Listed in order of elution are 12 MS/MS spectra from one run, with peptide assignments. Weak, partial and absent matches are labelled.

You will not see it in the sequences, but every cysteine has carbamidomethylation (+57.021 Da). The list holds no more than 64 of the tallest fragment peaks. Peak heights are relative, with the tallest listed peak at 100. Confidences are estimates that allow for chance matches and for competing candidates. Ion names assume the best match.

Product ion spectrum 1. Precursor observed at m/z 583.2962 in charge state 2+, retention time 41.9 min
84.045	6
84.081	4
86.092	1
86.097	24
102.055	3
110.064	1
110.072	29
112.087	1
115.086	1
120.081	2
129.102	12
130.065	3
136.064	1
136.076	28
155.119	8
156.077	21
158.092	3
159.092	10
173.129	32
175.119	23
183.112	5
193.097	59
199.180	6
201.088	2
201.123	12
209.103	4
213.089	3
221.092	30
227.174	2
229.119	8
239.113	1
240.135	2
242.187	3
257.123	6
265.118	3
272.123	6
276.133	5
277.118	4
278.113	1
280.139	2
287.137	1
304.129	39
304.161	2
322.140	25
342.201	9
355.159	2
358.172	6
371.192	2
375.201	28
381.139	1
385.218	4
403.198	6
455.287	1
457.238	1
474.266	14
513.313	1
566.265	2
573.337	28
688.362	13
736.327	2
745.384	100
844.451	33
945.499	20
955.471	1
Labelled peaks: y1 +R = 175.119, y2 +E = 304.161, y3 +A = 375.201, y4 +V = 474.266, y5 +V = 573.337, y6 +D = 688.362, y7 +G = 745.384, y8 +V = 844.451, y9 +T = 945.499, b2 +GY = 221.092, b3 +T = 322.140, y1-NH3 = 158.092, y2-NH3 = 287.137, y3-NH3 = 358.172, y4-NH3 = 457.238, b3-H2O = 304.129, b4-H2O = 403.198, a2 = 193.097, int. TV-CO = 173.129, int. TV-H2O = 183.112, int. AE = 201.088, int. TV = 201.123, int. YT = 265.118, int. VGD = 272.123, int. VGDV = 371.192, E-H2O immonium = 84.045, E immonium = 102.055, R-NH3 immonium = 112.087, Y immonium = 136.076
What it could be: {"GYTVGDVVAER": "99%"}
Chemical formula: C50H80N14O18
Explained intensity: 74%
Order not fixed by the main ion series: G1-Y2

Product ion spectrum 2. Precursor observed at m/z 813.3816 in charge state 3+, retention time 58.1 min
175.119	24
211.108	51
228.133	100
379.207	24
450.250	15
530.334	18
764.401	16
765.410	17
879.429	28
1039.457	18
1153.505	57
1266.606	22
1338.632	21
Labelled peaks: y1 +R = 175.119, y3 +GF = 379.207, y4 +A = 450.250, y7 +NSL = 764.401, y8 +D = 879.429, y9 +C = 1039.457, y10 +N = 1153.505, b2 +VQ = 228.133, b2-NH3 = 211.108
What it could be: {"VQQGVTM(ox)HGFAINCDNSLAGFR": "90%"}
Chemical formula: C103H160N32O33S2
Explained intensity: 81%
Order not fixed by the main ion series: V1-Q2, Q3-I12, N16-L18, G20-F21

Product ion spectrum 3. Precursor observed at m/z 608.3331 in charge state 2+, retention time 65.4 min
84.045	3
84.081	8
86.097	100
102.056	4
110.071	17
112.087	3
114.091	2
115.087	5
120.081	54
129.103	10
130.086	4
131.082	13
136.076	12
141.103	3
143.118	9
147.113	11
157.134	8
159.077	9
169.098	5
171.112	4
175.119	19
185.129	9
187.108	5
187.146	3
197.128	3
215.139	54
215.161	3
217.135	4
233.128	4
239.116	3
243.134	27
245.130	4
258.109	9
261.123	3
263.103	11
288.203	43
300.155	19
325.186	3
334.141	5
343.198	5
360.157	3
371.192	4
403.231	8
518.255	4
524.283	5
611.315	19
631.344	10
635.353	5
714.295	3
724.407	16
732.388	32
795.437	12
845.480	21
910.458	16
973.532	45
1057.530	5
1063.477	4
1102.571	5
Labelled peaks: y1 +R = 175.119, y2 +L = 288.203, y3 +D = 403.231, y4 +D = 518.255, y5 +I = 631.344, y6 +T = 732.388, y7 +L = 845.480, y9 +GA = 973.532, y10 +E = 1102.571, b2 +LE = 243.134, b3 +G = 300.155, b4 +A = 371.192, b9-H2O = 910.458, a2 = 215.139, a4 = 343.198, int. AL-CO = 157.134, int. AL = 185.129, int. EGA = 258.109, E-H2O immonium = 84.045, L/I immonium = 86.097, E immonium = 102.056, R-NH3 immonium = 112.087
What it could be: {"LEGALTIDDLR": "99%"}
Chemical formula: C52H90N14O19
Explained intensity: 61%
Order not fixed by the main ion series: none
Another precursor seems to contribute: SAFDALSYSVR, 2+, precursor 608.30. Ions: b2 = 159.077, y4 = 524.283, y5 = 611.315, y7 = 795.437, y9 = 1057.530

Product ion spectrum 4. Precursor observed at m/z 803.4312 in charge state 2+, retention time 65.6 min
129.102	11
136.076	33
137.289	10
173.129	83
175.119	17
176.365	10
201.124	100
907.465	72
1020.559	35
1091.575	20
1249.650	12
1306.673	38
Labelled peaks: y8 = 907.465, y9 +I = 1020.559, y10 +A = 1091.575, y12 +GT = 1249.650, y13 +G = 1306.673, b2 +SL = 201.124, y1-H2O = 129.102, a2 = 173.129
What it could be: {"SLVGGTAISNGFQNLK": "90%"}
Chemical formula: C70H116N20O23
Explained intensity: 84%
Order not fixed by the main ion series: S1-L2, G5-T6, S9-K16

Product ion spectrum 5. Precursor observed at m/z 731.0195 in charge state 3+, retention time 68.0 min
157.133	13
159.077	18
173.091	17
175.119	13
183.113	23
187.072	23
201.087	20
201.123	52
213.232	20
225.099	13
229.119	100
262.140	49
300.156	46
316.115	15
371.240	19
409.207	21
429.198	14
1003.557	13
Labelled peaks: y2 +DK = 262.140, y3 +F = 409.207, y8 = 1003.557, b2 +LD = 229.119, b3 +A = 300.156, b4 +E = 429.198, a2 = 201.123, int. DA-CO = 159.077, int. AE-CO = 173.091, int. DA = 187.072, int. AE = 201.087, int. DAE = 316.115
What it could be: {"LDAELGETDEDDRPILFDK": "90%"}
Chemical formula: C94H147N23O37
Explained intensity: 79%
Order not fixed by the main ion series: L1-D2, L5-D11, D12-L16, D18-K19

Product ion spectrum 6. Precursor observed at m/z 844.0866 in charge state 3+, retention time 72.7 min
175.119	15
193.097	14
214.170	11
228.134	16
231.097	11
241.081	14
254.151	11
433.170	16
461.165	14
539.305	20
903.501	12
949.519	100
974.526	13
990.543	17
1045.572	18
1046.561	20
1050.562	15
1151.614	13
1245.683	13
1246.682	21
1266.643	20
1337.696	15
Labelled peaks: y1 +R = 175.119, y5 = 539.305, y9 = 949.519, y10 +T = 1050.562, y11 +T = 1151.614, y12 +D = 1266.643, y13 +A = 1337.696, b2-H2O = 241.081, b4-H2O = 461.165, a2 = 231.097, int. LN = 228.134
What it could be: {"EEGYSVSTLNLADTTPEAIGHAVR": "90%"}
Chemical formula: C108H172N30O40
Explained intensity: 60%
Order not fixed by the main ion series: E1-L11, P16-I19, G20-V23

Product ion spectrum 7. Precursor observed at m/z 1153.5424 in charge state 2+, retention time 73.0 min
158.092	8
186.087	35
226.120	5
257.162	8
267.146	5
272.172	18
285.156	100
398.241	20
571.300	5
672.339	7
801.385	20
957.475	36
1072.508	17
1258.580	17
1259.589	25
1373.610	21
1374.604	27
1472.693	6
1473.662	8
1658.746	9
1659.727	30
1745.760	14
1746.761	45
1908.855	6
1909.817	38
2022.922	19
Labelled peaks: y2 +PR = 272.172, y5 +GNQ = 571.300, y6 +T = 672.339, y7 +E = 801.385, y9 +GV = 957.475, y10 +D = 1072.508, y11 +W = 1258.580, y12 +D = 1373.610, y13 +V = 1472.693, y15 +GE = 1658.746, y16 +S = 1745.760, y17 +Y = 1908.855, b2 +NA = 186.087, b3 +V = 285.156, b4 +L = 398.241, b3-H2O = 267.146, a2 = 158.092, a3 = 257.162, int. QP = 226.120, y11 13C = 1259.589, y12 13C = 1374.604
What it could be: {"NAVLYSGEVDWDGVETGNQPR": "98%"}
Chemical formula: C99H148N28O36
Explained intensity: 75%
Order not fixed by the main ion series: N1-A2, G7-E8, G13-V14, G17-Q19, P20-R21

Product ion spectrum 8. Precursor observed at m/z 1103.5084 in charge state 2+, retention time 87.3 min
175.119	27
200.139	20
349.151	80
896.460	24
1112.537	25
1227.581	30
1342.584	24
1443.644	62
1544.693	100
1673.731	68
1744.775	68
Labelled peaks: y1 +R = 175.119, y7 = 896.460, y9 +TD = 1112.537, y10 +D = 1227.581, y11 +D = 1342.584, y12 +T = 1443.644, y13 +T = 1544.693, y14 +E = 1673.731, y15 +A = 1744.775, b3 +SFN = 349.151
What it could be: {"SFNIAETTDDTDSMYQVLR": "90%"}
Chemical formula: C93H144N24O36S
Explained intensity: 96%
Order not fixed by the main ion series: S1-N3, T11-D12, S13-L18

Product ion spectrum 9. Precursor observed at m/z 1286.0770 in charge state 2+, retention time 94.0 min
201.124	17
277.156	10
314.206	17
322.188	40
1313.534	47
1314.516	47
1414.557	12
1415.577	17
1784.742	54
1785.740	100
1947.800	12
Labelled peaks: y2 +FR = 322.188, y11 = 1313.534, y12 +T = 1414.557, y16 = 1784.742, y17 +Y = 1947.800, b2 +TV = 201.124, b3 +L = 314.206, int. LY = 277.156, y16 13C = 1785.740
What it could be: {"TVLYFYPAAMTPGCTTEACDFR": "90%"}
Chemical formula: C114H167N27O35S3
Explained intensity: 83%
Order not fixed by the main ion series: T1-V2, Y4-F5, P7-M10, P12-D20, F21-R22

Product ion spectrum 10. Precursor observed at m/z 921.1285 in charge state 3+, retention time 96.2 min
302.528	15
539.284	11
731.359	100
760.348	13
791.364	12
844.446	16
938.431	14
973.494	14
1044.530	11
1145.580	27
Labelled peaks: y6 = 731.359, y7 +L = 844.446, y8 +E = 973.494, y9 +A = 1044.530, y10 +T = 1145.580, b6-NH3 = 539.284
What it could be: {"GITANVVAPGFIETDMTAELPEETQK": "60%"}

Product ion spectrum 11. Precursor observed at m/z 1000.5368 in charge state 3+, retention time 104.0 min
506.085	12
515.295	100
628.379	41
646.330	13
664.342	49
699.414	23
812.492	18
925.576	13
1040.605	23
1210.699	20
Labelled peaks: y5 = 515.295, y6 +L = 628.379, y7 +A = 699.414, y8 +L = 812.492, y9 +L = 925.576, y10 +D = 1040.605, y12 +GI = 1210.699, b7 = 664.342, b7-H2O = 646.330
What it could be: {"EGGHLVAPGDLGENITTQGIDLLALPVGSR": "90%"}
Chemical formula: C130H215N37O44
Explained intensity: 96%
Order not fixed by the main ion series: E1-A7, P8-Q18, G19-I20, P26-R30

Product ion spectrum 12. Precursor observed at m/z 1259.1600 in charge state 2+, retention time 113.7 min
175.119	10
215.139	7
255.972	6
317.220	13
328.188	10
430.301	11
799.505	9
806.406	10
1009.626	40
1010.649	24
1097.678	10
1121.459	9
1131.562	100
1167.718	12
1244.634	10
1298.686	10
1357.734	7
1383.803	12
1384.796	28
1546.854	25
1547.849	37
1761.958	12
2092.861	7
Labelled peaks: y3 +GLK = 317.220, y4 +L = 430.301, y8 = 799.505, y10 +PL = 1009.626, y12 +AS = 1167.718, y14 +SE = 1383.803, y15 +Y = 1546.854, a2 = 215.139, int. LDV = 328.188, y15 13C = 1547.849
What it could be: {"EIAAGSDLDVYSEASPLGQAILGLK": "90%"}
Chemical formula: C111H181N27O39
Explained intensity: 42%
Order not fixed by the main ion series: E1-V10, S12-E13, A14-S15, P16-L17, G18-I21, G23-K25

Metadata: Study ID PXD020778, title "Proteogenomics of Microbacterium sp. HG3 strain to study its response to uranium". Sample: Microbacterium sp. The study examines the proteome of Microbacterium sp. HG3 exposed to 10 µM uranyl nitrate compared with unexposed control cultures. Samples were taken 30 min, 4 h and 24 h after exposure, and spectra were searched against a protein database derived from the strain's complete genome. Sample details: strain: HG3. enzyme=trypsin. What were the spectra measured on? Q Exactive HF.